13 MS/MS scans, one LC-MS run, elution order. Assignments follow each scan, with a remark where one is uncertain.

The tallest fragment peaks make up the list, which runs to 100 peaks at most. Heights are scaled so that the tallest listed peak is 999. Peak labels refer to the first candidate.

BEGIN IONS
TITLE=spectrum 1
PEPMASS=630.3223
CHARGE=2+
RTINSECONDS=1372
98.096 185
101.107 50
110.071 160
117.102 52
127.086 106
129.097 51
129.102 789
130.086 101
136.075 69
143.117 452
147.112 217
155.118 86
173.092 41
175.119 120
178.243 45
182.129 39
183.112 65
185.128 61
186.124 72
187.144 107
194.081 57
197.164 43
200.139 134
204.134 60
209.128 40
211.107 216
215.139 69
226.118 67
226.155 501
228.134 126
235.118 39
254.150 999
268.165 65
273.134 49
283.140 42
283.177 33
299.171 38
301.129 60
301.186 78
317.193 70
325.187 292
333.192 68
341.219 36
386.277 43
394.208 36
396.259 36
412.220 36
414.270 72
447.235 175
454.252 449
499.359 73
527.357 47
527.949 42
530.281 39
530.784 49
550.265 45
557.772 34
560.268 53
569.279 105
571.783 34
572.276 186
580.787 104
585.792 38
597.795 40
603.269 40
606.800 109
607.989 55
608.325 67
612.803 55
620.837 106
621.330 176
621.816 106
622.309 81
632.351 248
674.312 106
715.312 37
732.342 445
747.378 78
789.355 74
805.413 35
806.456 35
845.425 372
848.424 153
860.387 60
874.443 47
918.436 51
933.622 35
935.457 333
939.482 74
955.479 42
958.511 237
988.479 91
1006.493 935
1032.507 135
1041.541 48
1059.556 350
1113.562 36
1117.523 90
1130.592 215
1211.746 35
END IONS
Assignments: y(1) +K 147.112, y(2) +W 333.192, y(3) +N 447.235, y(5) +GK 632.351, y(6) +D 747.378, y(7) +T 848.424, y(8) +S 935.457, y(9) +A 1006.493, b(2) +(+26)-VQ 254.150, b(3) +A 325.187, b(4) +S 412.220, y(1)-H2O 129.102, y(1)-NH3 130.086, y(8)-NH3 918.436, y(9)-H2O 988.479, y(10)-NH3 1117.523, b(4)-H2O 394.208, a(1) 98.096, a(2) 226.155, immonium K 101.107
Proposed peptide: (+26)-VQASTDGKNWK
Reliability: probable
Not ruled out: none found
Precursor mass error: -0.4 ppm | Neutral mass: 1258.630 Da

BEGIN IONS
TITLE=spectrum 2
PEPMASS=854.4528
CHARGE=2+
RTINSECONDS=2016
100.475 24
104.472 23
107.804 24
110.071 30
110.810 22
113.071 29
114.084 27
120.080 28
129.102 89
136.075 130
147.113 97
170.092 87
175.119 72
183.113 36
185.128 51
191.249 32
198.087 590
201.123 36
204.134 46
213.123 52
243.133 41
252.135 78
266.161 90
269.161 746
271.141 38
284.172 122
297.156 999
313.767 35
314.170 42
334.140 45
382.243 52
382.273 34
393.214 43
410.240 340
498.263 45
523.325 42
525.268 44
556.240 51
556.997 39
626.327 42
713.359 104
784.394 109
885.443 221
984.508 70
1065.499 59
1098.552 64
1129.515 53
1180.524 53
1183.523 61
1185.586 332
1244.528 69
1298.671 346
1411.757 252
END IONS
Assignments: y(1) +K 147.113, y(2) +H 284.172, y(4) +DV 498.263, y(5) +Q 626.327, y(6) +S 713.359, y(7) +A 784.394, y(8) +T 885.443, y(9) +V 984.508, y(10) +N 1098.552, y(11) +S 1185.586, y(12) +L 1298.671, y(13) +I 1411.757, b(2) +(+26)-NG 198.087, b(3) +V 297.156, b(4) +I 410.240, b(5) +L 523.325, y(1)-H2O 129.102, y(2)-H2O 266.161, b(4)-NH3 393.214, a(1) 113.071, a(2) 170.092, a(3) 269.161, a(4) 382.243, LS-H2O internal 183.113, LS internal 201.123, immonium H 110.071
Proposed peptide: (+26)-NGVILSNVTASQDVHK
Reliability: probable
Not ruled out: none found
Precursor mass error: -2.4 ppm | Taxon: Prevotella intermedia | Neutral mass: 1706.891 Da

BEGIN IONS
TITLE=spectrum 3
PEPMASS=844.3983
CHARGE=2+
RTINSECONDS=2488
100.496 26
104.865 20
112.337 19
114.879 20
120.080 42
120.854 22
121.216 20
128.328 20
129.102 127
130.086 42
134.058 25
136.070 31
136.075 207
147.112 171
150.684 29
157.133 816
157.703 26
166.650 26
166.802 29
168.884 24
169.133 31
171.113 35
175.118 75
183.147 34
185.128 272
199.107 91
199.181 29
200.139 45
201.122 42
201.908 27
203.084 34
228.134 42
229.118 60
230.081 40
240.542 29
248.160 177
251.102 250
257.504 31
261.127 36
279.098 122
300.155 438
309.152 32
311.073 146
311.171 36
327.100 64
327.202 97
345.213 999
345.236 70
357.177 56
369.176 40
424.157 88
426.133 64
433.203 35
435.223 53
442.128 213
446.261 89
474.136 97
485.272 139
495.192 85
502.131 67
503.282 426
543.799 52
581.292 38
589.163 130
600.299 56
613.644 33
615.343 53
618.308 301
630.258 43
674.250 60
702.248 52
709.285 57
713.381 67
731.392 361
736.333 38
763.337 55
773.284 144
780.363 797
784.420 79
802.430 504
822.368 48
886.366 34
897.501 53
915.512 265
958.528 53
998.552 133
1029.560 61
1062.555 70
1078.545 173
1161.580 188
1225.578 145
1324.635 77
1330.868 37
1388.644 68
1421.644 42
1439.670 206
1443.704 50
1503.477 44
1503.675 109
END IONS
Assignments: y(1) +K 147.112, y(2) +T 248.160, y(3) +P 345.213, y(4) +T 446.261, y(5) +G 503.282, y(6) +D 618.308, y(7) +L 731.392, y(8) +A 802.430, y(9) +L 915.512, y(10) +M(diox) 1078.545, y(11) +M(ox) 1225.578, y(12) +Y 1388.644, y(13) +D 1503.675, b(2) +AI 185.128, b(3) +D 300.155, b(6) +YM(ox)M(diox) 773.284, b(7) +L 886.366, y(1)-H2O 129.102, y(1)-NH3 130.086, y(3)-H2O 327.202, y(5)-H2O 485.272, y(6)-H2O 600.299, y(7)-H2O 713.381, y(8)-H2O 784.420, y(9)-H2O 897.501, y(11)-CH4SO 1161.580, y(12)-CH4SO 1324.635, y(13)-CH4SO 1439.670, b(6)-CH4SO 709.285, b(7)-CH4SO 822.368, a(2) 157.133, TP-CO internal 171.113, TP internal 199.107, ID-CO internal 201.122, ID internal 229.118, DY-CO internal 251.102, DY internal 279.098, M(ox)M(diox) internal 311.073, ALDG internal 357.177, M(ox)M(diox)L internal 424.157, DYM(ox) internal 426.133, YM(ox)M(diox) internal 474.136, M(ox)M(diox)LA internal 495.192, DYM(ox)M(diox) internal 589.163, immonium Y 136.075
Proposed peptide: AIDYM(ox)M(diox)LALDGTPTK
Reliability: probable
Not ruled out: none found
Formula: C72H118N16O26S2 | Precursor mass error: -1.4 ppm | Taxon: Prevotella intermedia | Neutral mass: 1686.782 Da

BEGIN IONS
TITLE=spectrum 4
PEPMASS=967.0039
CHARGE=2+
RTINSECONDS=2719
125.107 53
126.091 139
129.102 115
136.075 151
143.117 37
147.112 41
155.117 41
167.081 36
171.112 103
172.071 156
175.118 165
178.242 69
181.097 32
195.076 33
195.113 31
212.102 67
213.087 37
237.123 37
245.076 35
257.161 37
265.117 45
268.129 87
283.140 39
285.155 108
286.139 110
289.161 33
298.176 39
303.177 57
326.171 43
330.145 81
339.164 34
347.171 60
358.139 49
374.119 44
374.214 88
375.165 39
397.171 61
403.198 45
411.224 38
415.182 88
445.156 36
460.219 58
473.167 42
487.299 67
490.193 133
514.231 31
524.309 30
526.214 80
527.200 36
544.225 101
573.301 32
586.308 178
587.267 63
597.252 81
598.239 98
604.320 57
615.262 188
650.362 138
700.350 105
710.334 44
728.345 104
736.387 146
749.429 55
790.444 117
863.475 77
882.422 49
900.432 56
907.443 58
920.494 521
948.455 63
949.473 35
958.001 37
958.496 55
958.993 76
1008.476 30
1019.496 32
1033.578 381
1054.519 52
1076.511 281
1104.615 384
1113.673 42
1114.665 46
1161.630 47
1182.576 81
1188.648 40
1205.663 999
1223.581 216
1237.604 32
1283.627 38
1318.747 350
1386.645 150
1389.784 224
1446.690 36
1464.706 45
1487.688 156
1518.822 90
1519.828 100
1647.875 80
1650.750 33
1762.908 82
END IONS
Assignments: y(1) +R 175.118, y(2) +Q 303.177, y(3) +A 374.214, y(4) +L 487.299, y(5) +Y 650.362, y(6) +V 749.429, y(7) +N 863.475, y(8) +G 920.494, y(9) +L 1033.578, y(10) +A 1104.615, y(11) +T 1205.663, y(12) +I 1318.747, y(13) +A 1389.784, y(14) +E 1518.822, y(15) +E 1647.875, y(16) +D 1762.908, b(1) +(ac)-K 171.112, b(2) +D 286.139, b(3) +E 415.182, b(4) +E 544.225, b(5) +A 615.262, b(6) +I 728.345, b(8) +TA 900.432, b(2)-H2O 268.129, b(3)-H2O 397.171, b(4)-H2O 526.214, b(4)-NH3 527.200, b(5)-H2O 597.252, b(5)-NH3 598.239, b(6)-H2O 710.334, b(8)-H2O 882.422, a(1) 143.117, a(5) 587.267, a(6) 700.350, prec-H2O 2+ 958.001, prec-NH3 2+ 958.496, GN internal 172.071, DE internal 245.076, LGN internal 285.155, DEE internal 374.119, DEEA internal 445.156, immonium Y 136.075, prec-NH3 2+ isotope 958.993, y(14) isotope 1519.828
Proposed peptide: (ac)-KDEEAITALGNVYLAQR
Reliability: probable
Not ruled out: none found
Formula: C84H137N23O29 | Precursor mass error: -1.0 ppm | Neutral mass: 1931.993 Da

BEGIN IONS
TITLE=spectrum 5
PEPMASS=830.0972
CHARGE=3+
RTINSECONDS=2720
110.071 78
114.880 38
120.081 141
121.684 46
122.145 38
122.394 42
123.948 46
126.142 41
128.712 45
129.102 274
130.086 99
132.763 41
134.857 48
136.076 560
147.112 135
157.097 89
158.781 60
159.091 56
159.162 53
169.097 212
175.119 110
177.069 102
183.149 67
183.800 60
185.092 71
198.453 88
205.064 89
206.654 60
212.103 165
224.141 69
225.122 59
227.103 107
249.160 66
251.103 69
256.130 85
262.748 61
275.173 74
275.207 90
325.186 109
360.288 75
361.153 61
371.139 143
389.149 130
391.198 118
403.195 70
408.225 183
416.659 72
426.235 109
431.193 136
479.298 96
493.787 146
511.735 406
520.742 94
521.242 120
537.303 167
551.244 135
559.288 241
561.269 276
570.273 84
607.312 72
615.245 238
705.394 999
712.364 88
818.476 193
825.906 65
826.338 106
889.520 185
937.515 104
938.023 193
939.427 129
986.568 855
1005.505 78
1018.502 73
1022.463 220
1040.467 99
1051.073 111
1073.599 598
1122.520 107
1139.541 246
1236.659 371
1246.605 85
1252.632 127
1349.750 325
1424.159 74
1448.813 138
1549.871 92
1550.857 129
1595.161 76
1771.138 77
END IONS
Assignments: y(1) +K 147.112, y(2) +K 275.207, y(4) +GF 479.298, y(6) +PE 705.394, y(7) +L 818.476, y(8) +A 889.520, y(9) +P 986.568, y(9) 2+ 493.787, y(10) +S 1073.599, y(10) 2+ 537.303, y(11) +Y 1236.659, y(12) +L 1349.750, y(13) +V 1448.813, y(14) +T 1549.871, y(17) 2+ +PNL 937.515, b(2) +M(ox)G 205.064, b(4) +PS 389.149, b(6) +PE 615.245, b(8) +PN 826.338, b(9) +L 939.427, b(10) +T 1040.467, b(11) +V 1139.541, b(12) +L 1252.632, y(1)-H2O 129.102, y(1)-NH3 130.086, b(4)-H2O 371.139, b(6)-CH4SO 551.244, b(10)-H2O 1022.463, b(11)-NH3 1122.520, a(2) 177.069, a(4) 361.153, PS-CO internal 157.097, PA internal 169.097, PS internal 185.092, PN internal 212.103, PE internal 227.103, YS internal 251.103, SPA internal 256.130, PNL internal 325.186, PNLT internal 426.235, PEGF internal 431.193, PEGFK internal 559.288, immonium F 120.081, immonium Y 136.076, y(17) 2+ isotope 938.023
Proposed peptide: M(ox)GPSPEPNLTVLYSPALPEGFKK
Reliability: confident
Not ruled out: none found
Formula: C114H178N26O34S | Precursor mass error: -0.9 ppm | Neutral mass: 2487.270 Da

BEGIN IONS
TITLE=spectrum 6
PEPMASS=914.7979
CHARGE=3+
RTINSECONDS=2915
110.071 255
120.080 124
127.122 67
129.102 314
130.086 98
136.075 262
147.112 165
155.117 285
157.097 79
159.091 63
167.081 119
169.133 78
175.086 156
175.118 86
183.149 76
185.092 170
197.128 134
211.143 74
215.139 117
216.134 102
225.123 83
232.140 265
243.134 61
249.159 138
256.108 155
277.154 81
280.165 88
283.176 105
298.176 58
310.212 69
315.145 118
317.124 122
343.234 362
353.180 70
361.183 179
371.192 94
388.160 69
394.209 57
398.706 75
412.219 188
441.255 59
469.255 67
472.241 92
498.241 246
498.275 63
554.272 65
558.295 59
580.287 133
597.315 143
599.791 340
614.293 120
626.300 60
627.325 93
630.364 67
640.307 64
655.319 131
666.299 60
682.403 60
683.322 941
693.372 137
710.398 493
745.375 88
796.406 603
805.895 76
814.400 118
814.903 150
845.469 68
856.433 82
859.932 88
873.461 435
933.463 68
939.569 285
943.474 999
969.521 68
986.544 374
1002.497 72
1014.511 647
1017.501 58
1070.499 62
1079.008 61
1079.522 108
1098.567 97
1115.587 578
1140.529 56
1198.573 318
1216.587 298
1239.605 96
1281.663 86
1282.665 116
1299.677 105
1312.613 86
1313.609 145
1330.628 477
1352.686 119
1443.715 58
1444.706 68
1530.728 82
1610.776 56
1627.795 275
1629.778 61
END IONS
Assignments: none
Proposed peptide: unidentified
Neutral mass: 2741.372 Da

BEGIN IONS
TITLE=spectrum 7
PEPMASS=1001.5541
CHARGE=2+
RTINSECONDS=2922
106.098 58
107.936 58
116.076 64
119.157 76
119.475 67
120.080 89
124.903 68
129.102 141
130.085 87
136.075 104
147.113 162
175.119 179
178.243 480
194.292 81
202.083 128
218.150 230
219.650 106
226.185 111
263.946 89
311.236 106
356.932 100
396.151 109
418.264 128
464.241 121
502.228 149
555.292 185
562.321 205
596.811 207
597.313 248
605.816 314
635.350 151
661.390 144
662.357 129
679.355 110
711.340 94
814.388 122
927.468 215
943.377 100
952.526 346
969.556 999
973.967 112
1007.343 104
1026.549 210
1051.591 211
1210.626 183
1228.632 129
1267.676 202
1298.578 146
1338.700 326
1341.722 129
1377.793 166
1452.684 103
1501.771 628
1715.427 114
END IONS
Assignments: y(1) +K 147.113, y(2) +A 218.150, y(4) +SL 418.264, y(6) +GS 562.321, y(7) +V 661.390, b(7) 814.388, b(8) +L 927.468, b(9) +V 1026.549, b(11) +TT 1228.632, b(12) +I 1341.722, y(1)-H2O 129.102, y(1)-NH3 130.085, b(10)-H2O 2+ 555.292, b(11)-H2O 1210.626, b(11)-H2O 2+ 605.816, b(12)-H2O 2+ 662.357
Proposed peptide: (ac)-MAIRNDALVTTIVGSSLAK
Reliability: possible
Not ruled out: none found
Neutral mass: 2001.094 Da

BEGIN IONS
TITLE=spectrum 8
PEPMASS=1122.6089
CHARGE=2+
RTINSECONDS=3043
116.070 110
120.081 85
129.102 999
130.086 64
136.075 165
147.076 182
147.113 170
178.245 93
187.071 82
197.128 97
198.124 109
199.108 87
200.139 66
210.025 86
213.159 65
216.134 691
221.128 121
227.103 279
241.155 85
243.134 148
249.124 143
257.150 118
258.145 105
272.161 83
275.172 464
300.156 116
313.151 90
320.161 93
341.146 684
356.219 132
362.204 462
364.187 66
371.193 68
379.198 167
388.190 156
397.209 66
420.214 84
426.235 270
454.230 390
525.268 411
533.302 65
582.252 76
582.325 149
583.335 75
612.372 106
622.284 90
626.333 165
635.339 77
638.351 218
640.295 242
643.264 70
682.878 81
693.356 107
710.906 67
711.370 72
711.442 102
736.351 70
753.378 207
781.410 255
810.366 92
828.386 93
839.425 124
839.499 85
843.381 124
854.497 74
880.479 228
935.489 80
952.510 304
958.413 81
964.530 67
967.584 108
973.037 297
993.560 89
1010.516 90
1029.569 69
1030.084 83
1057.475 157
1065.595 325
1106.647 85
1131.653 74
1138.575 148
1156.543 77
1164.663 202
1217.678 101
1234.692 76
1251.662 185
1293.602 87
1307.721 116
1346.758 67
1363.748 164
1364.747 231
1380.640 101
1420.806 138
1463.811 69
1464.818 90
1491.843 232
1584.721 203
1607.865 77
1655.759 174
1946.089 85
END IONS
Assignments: y(1) +Q 147.076, y(2) +K 275.172, y(3) +S 362.204, y(4) +Y 525.268, y(5) +L 638.351, y(6) +E(me) 781.410, y(7) +V 880.479, y(8) +I 993.560, y(9) +L 1106.647, y(11) +EQ 1363.748, y(12) +K 1491.843, y(16) 2+ 973.037, y(17) 2+ +I 1029.569, b(2) +AD 187.071, b(3) +I 300.156, b(4) +P 397.209, b(6) +EN 640.295, b(7) +I 753.378, b(9) +KE 1010.516, b(10) +Q 1138.575, b(11) +L 1251.662, b(11) 2+ 626.333, b(12) +I 1364.747, b(12) 2+ 682.878, b(13) +V 1463.811, y(2)-NH3 258.145, y(10)-NH3 1217.678, y(16)-NH3 2+ 964.530, b(4)-H2O 379.198, b(6)-H2O 622.284, b(7)-NH3 736.351, a(3) 272.161, PEN internal 341.146, IVE(me) internal 356.219, LYS internal 364.187, EQL internal 371.193, E(me)LY internal 420.214, IPEN internal 454.230, PENIK internal 582.325, PENIKE internal 711.370, immonium Y 136.075, b(13) isotope 1464.818
Proposed peptide: ADIPENIKEQLIVE(me)LYSKQ
Reliability: probable
Not ruled out: none found
Formula: C101H166N24O33 | Precursor mass error: -0.7 ppm | Taxon: Prevotella intermedia | Neutral mass: 2243.203 Da

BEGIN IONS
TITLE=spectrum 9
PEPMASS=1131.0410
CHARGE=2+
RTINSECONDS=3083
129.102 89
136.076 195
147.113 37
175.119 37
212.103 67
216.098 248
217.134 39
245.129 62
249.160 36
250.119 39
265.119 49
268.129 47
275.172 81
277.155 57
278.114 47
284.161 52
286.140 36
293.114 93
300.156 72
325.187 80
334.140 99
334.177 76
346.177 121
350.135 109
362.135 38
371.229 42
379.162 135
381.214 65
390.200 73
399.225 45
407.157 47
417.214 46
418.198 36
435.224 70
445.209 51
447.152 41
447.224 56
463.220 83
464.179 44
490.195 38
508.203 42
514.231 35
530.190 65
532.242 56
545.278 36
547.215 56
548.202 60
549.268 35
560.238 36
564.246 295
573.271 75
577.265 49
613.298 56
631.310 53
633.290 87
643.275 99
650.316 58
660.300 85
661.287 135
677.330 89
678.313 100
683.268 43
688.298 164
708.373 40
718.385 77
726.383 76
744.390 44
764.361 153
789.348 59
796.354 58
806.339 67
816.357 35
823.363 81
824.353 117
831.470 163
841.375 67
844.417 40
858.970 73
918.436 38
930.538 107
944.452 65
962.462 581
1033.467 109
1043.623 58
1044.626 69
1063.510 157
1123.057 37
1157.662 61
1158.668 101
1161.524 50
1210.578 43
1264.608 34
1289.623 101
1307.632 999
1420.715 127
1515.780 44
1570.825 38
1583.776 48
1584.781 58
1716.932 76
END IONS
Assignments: y(1) +K 147.113, y(3) +GA 275.172, y(4) +D 390.200, y(9) 962.462, y(10) +T 1063.510, y(11) +F 1210.578, y(12) +P 1307.632, y(13) +I 1420.715, y(14) +Y 1583.776, b(2) +TN 216.098, b(3) +Y 379.162, b(4) +E 508.203, b(6) +GL 678.313, b(7) +Y 841.375, y(1)-H2O 129.102, y(9)-H2O 944.452, y(12)-H2O 1289.623, b(3)-NH3 362.135, b(4)-H2O 490.195, b(5)-H2O 547.215, b(5)-NH3 548.202, b(6)-H2O 660.300, b(6)-NH3 661.287, b(7)-H2O 823.363, b(7)-NH3 824.353, a(6) 650.316, PF-CO internal 217.134, PF internal 245.129, LY-CO internal 249.160, NY-CO internal 250.119, YE-CO internal 265.119, TPS-H2O internal 268.129, LY internal 277.155, NY internal 278.114, TPS internal 286.140, YE internal 293.114, EGL internal 300.156, GLY internal 334.177, PFT internal 346.177, YEG internal 350.135, NYE internal 407.157, YEGL internal 463.220, NYEG internal 464.179, PSSIM(cam) internal 573.271, PSSIM(cam)D internal 688.298, immonium Y 136.076, y(14) isotope 1584.781
Proposed peptide: TNYEGLYIPFTPSSIM(cam)DGAK
Reliability: possible
Not ruled out: TNYEGLYIPFTPSSIMD(cam)GAK (unlikely)
Neutral mass: 2260.067 Da

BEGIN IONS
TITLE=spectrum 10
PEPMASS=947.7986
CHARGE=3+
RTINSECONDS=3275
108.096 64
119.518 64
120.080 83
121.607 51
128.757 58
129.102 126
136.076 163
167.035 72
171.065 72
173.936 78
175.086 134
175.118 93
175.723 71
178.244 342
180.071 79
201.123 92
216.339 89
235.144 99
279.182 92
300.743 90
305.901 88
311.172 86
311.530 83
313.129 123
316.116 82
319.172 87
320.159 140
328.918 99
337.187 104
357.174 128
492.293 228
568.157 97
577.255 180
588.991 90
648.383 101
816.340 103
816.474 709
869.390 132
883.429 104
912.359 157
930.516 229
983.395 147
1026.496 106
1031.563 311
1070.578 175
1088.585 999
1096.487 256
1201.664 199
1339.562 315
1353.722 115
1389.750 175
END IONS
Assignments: none
Proposed peptide: no confident match
Neutral mass: 2840.374 Da

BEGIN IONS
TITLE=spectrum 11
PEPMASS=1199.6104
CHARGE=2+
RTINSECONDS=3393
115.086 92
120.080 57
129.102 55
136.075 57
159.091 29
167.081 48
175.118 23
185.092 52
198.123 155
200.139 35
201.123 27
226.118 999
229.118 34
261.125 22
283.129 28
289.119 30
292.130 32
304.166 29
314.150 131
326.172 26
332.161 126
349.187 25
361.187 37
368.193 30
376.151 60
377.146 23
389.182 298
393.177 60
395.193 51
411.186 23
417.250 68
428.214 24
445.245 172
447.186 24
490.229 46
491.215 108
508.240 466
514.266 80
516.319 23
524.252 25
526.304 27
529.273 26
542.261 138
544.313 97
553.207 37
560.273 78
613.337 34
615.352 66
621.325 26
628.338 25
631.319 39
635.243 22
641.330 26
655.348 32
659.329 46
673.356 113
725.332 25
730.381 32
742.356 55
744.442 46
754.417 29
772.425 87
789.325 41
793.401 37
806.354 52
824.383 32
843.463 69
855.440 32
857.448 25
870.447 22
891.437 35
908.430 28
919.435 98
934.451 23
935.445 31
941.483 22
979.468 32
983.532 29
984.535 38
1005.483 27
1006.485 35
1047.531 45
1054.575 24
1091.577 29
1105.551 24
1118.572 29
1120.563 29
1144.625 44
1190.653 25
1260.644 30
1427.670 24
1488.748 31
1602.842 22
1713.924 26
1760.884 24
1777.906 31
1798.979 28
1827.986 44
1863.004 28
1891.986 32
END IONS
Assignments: y(1) +R 175.118, y(2) +E 304.166, y(3) +L 417.250, b(8) 935.445, b(9) +A 1006.485, b(10) +V 1105.551, immonium Y 136.075
Proposed peptide: SAEKAEYRAVTVENQM(ox)VGLER as its M+2 isotope
Reliability: unlikely
Not ruled out: YNHAILTIVERSTNMLFM(ox)TK (unlikely)
Neutral mass: 2397.206 Da (M+2 peak)

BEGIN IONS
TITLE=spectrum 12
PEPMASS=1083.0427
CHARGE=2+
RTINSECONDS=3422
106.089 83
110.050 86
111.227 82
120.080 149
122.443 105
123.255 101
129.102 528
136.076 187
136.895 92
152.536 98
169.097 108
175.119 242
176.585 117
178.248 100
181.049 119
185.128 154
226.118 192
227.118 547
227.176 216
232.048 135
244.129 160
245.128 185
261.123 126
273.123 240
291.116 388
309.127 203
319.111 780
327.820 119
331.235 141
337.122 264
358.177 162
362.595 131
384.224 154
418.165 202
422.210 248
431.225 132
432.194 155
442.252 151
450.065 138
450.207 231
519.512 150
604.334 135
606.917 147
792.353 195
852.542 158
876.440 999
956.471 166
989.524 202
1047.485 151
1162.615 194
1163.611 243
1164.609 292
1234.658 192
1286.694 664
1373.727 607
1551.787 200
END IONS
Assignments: y(3) +IAK 331.235, y(6) +GTD 604.334, y(9) +GSQ 876.440, y(10) +I 989.524, y(13) +PSL 1286.694, y(14) +S 1373.727, b(2) +(ac)-M(ox)F 337.122, b(3) +L 450.207, b(6) +DNI 792.353, y(1)-H2O 129.102, b(2)-CH4SO 273.123, b(2)-H2O 319.111, b(3)-H2O 432.194, a(2) 309.127, a(3) 422.210, immonium F 120.080
Proposed peptide: (ac)-M(ox)FLDNISPSLIGSQGTDIAK
Reliability: unlikely
Not ruled out: none found
Neutral mass: 2164.071 Da

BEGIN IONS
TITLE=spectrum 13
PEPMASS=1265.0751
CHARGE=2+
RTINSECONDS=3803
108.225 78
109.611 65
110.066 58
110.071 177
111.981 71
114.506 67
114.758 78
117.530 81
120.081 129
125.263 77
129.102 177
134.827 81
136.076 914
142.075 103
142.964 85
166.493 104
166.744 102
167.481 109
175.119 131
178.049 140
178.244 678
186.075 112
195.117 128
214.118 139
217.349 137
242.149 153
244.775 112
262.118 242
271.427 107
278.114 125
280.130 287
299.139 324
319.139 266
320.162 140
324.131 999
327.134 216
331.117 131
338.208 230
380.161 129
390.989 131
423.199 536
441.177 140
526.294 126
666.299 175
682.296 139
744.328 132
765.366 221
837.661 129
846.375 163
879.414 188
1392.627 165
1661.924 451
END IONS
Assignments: y(2) +NF 280.130, b(3) +DAH 324.131, b(4) +V 423.199, b(6) +WG 666.299, b(7) +V 765.366, b(8) +N 879.414, b(13) 1392.627, y(2)-H2O 262.118, GVY internal 320.162, YYN internal 441.177, immonium H 110.071, immonium F 120.081, immonium Y 136.076
Proposed peptide: DAHVWGVNLDGNNIN(deam)FGVYYNF
Reliability: likely
Not ruled out: DAHVWGVNLDGNN(deam)INFGVYYNF (unlikely)
Neutral mass: 2528.136 Da

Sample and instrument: The sample was obtained from Prevotella intermedia ATCC 25611 = DSM 20706. Anaerobic culture 24 h; membrane, vesicle and culture fluid fractions; partial TFMS deglycosylation; SDS-PAGE into 12 gel segments, in-gel trypsin digestion; nanoLC-MS/MS on Orbitrap Fusion Lumos with FAIMS (-25/-45 V), HCD and targeted CID. Sample conditions: strain: ATCC 25611; medium: brain-heart infusion and tryptic soy broth with hemin, vitamin K and cysteine; time: 24 h growth. Protease for the digest: trypsin. Which instrument? Orbitrap Fusion Lumos.